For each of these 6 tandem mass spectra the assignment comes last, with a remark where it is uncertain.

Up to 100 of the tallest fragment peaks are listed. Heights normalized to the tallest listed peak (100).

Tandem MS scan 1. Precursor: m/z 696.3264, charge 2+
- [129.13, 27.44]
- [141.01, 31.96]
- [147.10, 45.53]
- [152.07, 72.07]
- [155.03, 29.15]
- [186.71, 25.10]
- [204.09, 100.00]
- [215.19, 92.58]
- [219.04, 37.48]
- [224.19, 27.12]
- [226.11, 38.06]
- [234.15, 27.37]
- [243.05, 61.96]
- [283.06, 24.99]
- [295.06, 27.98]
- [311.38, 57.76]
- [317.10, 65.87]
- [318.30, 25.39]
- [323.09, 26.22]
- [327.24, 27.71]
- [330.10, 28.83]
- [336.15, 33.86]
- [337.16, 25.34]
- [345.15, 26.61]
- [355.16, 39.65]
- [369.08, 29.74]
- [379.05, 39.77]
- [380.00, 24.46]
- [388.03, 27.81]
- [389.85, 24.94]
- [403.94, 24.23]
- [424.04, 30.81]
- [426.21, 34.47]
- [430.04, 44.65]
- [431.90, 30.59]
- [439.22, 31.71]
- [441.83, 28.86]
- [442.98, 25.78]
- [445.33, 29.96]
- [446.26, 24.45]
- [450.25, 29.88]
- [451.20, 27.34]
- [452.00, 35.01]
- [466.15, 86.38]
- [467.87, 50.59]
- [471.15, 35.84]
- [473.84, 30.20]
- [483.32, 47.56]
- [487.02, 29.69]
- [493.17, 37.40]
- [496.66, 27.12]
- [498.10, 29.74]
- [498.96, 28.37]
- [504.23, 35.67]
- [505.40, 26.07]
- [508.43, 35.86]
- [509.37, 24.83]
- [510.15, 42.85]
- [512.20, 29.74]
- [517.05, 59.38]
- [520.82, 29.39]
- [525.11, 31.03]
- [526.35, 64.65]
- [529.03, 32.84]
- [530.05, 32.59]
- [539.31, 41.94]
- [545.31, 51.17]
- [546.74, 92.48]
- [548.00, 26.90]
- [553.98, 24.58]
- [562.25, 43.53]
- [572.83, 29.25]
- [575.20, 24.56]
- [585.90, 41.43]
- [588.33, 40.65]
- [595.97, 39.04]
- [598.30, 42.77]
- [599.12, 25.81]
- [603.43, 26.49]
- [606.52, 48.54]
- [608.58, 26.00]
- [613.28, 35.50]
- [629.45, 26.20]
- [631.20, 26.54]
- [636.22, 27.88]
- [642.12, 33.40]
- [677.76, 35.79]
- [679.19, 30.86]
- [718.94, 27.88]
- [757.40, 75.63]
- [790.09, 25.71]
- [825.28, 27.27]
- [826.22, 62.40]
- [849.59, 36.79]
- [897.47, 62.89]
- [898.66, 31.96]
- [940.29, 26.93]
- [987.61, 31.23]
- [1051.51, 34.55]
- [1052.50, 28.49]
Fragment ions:
* 147.10 = y1+ +K
* 204.09 = y2+ +G
* 317.10 = y3+ +L
* 446.26 = y4+ +E
* 545.31 = y5+ +V
* 757.40 = y7+ +PD
* 546.74 = y10++ +PAS[Phospho]
* 575.20 = y11++ +G
* 243.05 = b2+ +LE
* 129.13 = y1-H2O+
* 897.47 = y9-H3PO4+
* 1051.51 = y11-H3PO4+
* 450.25 = b5-H2O+
* 215.19 = a2+
* 369.08 = a4+
* 898.66 = y9-H3PO4+ isotope
* 1052.50 = y11-H3PO4+ isotope
Match: LEGPAS[Phospho]PDVELGK
Conf.: high
Protein: Histone-lysine N-methyltransferase 2D (Kmt2d, Q6PDK2)
Residues the ladder does not order: L1-E2, P4-S6, P7-D8

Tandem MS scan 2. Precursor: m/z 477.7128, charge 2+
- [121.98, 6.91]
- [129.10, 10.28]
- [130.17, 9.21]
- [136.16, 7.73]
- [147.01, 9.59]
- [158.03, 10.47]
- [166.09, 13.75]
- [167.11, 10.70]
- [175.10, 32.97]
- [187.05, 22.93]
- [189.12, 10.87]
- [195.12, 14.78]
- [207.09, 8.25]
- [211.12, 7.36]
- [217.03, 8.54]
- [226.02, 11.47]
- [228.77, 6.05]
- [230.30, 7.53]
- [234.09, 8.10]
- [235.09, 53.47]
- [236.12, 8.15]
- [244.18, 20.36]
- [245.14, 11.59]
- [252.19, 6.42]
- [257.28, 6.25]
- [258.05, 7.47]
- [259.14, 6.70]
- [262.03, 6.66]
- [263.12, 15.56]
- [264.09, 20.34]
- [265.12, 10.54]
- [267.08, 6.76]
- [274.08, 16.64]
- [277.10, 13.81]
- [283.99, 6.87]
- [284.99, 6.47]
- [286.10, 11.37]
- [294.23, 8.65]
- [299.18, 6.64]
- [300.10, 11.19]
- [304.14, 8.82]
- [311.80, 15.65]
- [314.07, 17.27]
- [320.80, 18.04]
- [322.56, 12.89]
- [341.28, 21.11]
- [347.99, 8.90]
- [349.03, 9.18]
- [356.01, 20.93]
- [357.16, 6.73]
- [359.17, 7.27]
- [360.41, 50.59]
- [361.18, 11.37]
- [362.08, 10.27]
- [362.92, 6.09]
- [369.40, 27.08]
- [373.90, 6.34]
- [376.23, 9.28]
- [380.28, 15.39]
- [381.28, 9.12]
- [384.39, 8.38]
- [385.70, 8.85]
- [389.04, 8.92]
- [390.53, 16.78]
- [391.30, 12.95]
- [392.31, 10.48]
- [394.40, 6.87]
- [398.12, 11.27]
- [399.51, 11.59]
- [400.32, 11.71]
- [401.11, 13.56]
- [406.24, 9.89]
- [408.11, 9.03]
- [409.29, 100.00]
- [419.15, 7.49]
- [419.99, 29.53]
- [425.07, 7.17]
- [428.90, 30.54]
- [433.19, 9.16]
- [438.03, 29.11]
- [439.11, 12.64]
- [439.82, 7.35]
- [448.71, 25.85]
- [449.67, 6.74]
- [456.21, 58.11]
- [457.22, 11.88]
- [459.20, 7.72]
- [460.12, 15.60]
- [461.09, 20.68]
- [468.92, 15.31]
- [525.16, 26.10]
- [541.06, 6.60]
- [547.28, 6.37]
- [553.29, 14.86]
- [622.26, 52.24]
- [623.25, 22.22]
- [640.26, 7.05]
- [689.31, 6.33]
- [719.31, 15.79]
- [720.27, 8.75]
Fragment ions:
* 175.10 = y1+ +R
* 262.03 = y2+ +S
* 359.17 = y3+ +P
* 456.21 = y4+ +P
* 228.77 = y4++
* 409.29 = y7++ +PPS[Phospho]
* 235.09 = b2+ +HP
* 525.16 = y5-H3PO4+
* 622.26 = y6-H3PO4+
* 719.31 = y7-H3PO4+
* 217.03 = b2-H2O+
* 314.07 = b3-H2O+
* 401.11 = b4-H3PO4+
* 207.09 = a2+
* 304.14 = a3+
* 360.41 = y7-H3PO4++ or y6++
* 428.90 = p-H3PO4++
* 468.92 = p-H2O++
* 457.22 = y4+ isotope
Match: HPPS[Phospho]PPSR
Conf.: high
Protein: Platelet endothelial aggregation receptor 1 (Pear1, Q8VIK5)
Residues the ladder does not order: P3-S4

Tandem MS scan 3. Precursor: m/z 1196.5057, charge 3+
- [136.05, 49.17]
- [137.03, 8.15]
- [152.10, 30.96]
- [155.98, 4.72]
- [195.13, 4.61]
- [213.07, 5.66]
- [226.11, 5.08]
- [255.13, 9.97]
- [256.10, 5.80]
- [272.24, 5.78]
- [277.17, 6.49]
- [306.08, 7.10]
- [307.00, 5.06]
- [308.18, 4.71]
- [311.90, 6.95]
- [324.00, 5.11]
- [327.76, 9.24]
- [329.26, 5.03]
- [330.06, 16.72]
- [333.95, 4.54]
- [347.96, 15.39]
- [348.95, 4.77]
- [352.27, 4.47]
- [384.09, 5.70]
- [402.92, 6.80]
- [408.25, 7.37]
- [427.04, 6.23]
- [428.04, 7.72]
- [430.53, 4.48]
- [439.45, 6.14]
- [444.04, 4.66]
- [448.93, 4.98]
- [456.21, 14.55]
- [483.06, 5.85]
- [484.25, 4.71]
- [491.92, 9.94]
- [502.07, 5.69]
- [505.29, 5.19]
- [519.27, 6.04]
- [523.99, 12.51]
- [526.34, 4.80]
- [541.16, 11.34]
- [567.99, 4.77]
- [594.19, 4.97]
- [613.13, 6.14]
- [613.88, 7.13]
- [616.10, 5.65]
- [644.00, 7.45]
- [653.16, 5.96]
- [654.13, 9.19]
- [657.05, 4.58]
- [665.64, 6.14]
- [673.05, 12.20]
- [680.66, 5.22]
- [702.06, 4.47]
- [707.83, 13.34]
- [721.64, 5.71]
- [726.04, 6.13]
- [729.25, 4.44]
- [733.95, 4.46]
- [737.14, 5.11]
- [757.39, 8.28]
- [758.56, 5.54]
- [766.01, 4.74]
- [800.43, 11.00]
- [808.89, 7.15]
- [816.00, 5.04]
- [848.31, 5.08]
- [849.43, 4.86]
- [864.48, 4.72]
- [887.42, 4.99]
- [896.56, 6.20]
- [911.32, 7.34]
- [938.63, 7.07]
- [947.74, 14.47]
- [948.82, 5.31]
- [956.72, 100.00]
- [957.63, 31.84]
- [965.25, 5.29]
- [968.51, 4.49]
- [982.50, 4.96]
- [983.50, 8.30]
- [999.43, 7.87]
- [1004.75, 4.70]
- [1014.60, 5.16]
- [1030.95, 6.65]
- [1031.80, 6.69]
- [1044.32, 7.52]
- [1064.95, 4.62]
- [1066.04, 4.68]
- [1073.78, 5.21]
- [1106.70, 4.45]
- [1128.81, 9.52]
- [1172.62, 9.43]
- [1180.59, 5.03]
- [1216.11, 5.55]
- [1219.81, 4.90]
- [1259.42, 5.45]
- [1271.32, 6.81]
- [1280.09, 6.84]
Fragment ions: none made
Match: unassigned

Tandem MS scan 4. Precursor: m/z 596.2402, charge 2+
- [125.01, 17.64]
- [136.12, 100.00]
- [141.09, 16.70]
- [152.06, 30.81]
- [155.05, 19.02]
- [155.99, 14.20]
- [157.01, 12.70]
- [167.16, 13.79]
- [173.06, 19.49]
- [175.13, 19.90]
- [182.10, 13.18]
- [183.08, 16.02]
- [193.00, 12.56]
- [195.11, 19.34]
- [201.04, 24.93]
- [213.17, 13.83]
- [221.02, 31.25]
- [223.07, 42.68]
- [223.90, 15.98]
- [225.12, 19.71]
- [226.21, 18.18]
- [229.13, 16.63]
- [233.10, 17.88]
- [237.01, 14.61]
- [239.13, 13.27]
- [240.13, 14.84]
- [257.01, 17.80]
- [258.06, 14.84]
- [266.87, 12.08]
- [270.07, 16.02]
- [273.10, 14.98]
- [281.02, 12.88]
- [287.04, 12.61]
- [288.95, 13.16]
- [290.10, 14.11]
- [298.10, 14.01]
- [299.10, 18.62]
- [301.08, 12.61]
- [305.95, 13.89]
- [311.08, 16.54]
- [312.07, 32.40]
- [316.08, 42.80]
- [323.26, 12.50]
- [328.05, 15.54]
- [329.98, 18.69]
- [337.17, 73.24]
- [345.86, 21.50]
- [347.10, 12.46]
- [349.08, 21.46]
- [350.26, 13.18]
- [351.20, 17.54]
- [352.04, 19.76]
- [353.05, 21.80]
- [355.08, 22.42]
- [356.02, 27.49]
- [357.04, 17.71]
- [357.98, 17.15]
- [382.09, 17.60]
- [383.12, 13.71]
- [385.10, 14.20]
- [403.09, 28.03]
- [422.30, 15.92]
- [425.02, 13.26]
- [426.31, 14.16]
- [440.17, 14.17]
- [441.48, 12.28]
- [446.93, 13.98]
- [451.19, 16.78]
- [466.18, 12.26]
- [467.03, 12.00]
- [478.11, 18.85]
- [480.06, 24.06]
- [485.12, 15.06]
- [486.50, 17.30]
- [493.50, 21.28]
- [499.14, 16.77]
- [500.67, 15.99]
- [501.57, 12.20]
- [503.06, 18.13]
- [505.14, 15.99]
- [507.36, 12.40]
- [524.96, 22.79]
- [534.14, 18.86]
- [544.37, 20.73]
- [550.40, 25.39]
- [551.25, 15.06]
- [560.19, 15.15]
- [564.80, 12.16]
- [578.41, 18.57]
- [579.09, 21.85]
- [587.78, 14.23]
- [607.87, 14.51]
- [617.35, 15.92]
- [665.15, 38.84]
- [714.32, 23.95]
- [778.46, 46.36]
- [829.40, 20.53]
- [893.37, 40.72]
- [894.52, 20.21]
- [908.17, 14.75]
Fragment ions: none made
Match: unassigned

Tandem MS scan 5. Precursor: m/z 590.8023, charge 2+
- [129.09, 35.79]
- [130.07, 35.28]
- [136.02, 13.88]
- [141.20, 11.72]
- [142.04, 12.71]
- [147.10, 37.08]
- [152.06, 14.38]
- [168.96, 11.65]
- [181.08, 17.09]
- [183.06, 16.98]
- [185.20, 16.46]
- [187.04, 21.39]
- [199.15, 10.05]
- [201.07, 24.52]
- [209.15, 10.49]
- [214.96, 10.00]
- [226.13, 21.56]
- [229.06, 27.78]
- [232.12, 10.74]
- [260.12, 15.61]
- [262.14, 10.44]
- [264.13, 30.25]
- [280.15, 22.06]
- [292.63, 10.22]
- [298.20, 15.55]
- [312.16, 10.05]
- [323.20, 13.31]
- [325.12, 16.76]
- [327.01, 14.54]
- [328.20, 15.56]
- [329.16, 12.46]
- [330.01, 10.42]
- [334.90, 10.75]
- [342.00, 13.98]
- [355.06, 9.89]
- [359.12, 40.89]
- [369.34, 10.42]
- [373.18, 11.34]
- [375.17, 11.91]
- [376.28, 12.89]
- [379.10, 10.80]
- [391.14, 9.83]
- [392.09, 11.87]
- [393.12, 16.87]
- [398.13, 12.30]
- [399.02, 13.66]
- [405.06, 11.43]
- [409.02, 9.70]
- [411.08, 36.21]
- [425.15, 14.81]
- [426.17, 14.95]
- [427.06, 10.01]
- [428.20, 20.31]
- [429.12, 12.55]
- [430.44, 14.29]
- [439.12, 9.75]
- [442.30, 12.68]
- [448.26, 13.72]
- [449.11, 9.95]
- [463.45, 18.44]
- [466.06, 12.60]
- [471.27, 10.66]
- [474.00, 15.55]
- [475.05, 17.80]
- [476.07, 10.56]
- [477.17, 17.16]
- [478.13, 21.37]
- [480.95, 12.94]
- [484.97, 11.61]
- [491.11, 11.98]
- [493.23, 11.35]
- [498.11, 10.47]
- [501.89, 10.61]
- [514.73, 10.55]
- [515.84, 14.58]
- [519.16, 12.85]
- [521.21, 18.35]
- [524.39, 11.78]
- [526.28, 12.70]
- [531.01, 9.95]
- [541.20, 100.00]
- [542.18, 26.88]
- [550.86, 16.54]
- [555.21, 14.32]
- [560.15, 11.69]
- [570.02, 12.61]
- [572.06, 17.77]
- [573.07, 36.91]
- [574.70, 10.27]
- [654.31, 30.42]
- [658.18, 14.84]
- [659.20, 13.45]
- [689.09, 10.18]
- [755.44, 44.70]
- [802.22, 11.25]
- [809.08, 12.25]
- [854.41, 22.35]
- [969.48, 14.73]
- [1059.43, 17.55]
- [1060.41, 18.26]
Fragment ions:
* 262.14 = y2+ +SR
* 359.12 = y3+ +P
* 526.28 = y4+ +S[Phospho]
* 229.06 = b2+ +LD
* 328.20 = b3+ +V
* 428.20 = y4-H3PO4+
* 654.31 = y6-H3PO4+
* 755.44 = y7-H3PO4+
* 854.41 = y8-H3PO4+
* 969.48 = y9-H3PO4+
* 411.08 = b4-H2O+
* 201.07 = a2+
Match: LDVTILS[Phospho]PSR
Conf.: fairly high
Protein: Filamin-B (Flnb, Q80X90)
Residues the ladder does not order: L1-D2, T4-L6, S9-R10

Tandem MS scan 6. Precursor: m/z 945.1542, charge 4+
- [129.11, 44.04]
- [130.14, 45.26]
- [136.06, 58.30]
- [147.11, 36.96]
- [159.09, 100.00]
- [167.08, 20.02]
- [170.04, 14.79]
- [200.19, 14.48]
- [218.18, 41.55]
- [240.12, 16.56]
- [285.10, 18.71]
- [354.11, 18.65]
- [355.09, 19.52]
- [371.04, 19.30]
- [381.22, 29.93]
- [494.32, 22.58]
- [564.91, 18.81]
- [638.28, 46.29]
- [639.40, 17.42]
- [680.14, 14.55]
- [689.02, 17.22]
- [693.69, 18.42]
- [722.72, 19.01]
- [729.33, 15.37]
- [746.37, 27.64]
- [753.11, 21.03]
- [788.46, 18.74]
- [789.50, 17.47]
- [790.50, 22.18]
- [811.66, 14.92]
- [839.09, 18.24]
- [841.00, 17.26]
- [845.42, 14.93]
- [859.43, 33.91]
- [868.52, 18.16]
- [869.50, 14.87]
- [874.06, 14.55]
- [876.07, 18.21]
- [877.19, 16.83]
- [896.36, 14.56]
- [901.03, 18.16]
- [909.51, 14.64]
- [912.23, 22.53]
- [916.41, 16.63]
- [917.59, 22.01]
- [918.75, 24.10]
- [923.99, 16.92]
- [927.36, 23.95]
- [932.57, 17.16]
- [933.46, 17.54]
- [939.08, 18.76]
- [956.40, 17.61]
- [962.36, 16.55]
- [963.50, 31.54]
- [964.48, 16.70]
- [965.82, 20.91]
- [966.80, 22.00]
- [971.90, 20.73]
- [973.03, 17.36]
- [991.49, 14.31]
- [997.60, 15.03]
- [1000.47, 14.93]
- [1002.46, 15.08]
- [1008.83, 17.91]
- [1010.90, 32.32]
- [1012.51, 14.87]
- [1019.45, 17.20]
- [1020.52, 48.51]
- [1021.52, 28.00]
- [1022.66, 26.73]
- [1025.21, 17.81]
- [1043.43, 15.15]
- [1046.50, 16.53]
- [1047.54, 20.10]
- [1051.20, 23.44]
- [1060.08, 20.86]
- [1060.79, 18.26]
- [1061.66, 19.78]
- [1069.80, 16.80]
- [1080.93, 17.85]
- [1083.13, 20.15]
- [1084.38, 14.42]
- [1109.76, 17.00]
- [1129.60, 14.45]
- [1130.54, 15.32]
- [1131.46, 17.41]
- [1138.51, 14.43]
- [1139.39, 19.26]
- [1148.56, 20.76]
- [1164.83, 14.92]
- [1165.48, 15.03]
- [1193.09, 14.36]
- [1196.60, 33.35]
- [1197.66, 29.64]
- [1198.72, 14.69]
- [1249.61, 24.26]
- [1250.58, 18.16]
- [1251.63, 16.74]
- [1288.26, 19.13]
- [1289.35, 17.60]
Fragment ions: none made
Match: unidentified

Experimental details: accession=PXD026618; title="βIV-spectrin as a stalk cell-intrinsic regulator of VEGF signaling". The sample was taken from Mus musculus. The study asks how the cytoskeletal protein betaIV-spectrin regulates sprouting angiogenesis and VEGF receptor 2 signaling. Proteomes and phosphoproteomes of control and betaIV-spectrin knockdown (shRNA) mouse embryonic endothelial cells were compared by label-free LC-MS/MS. Measured on Orbitrap Fusion Lumos. Fragments were measured at unit resolution, so match them within 0.5 m/z.